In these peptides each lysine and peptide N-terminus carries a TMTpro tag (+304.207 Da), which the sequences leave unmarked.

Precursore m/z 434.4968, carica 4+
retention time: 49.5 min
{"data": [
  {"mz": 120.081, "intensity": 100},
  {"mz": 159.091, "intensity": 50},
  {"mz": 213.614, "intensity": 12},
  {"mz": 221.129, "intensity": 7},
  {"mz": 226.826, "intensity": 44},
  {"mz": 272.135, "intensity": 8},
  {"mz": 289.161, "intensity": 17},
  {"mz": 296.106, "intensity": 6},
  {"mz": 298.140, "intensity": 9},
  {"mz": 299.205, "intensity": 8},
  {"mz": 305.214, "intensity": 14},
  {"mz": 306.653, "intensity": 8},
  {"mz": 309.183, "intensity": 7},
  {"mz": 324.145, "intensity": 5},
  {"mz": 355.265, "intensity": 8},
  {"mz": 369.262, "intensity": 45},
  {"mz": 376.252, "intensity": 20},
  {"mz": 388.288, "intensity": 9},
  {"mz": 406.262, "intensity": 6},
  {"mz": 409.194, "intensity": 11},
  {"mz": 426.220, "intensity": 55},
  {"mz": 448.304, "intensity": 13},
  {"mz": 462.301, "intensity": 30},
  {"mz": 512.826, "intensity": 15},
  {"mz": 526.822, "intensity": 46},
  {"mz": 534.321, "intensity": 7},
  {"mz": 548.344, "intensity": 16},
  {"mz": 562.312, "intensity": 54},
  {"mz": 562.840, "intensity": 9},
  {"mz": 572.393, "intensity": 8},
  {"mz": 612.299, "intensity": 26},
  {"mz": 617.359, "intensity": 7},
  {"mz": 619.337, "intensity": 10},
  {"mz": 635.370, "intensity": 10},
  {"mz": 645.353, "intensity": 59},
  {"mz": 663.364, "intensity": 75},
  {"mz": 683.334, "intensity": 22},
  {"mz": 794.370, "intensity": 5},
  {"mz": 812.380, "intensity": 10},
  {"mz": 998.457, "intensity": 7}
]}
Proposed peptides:
#1 KWEAWHNR	99%
Formula: C68[13C]14H121N19[15N]4O18; Precursor error: -1.7 ppm; Explained intensity: 43%; Bonds covered: 6 of 7; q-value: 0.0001; Source protein: Uncharacterized protein (Bd1956, Q6MLQ1); Protein positions: 33-40
Labelled peaks: {"immonium W": 159.091, "y3^2": 213.614, "y2-NH3": 272.135, "y2": 289.161, "y4-NH3^2": 298.140, "tag ion": 305.214, "y4^2": 306.653, "int WH": 324.145, "b1^2": 369.262, "y3-NH3": 409.194, "y3": 426.220, "b2^2": 462.301, "b3^2": 526.822, "y4": 612.299, "y5": 683.334, "y6-H2O": 794.370, "y6": 812.380, "y7": 998.457}

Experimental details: The biological material was derived from Bdellovibrio bacteriovorus HD100. Sample conditions: strain: HD100 and K-12 MG1655; material: cell pellet; genotype: wild type; medium: Ca/HEPES buffer. Protease used: trypsin. The instrument used was Orbitrap Fusion Lumos.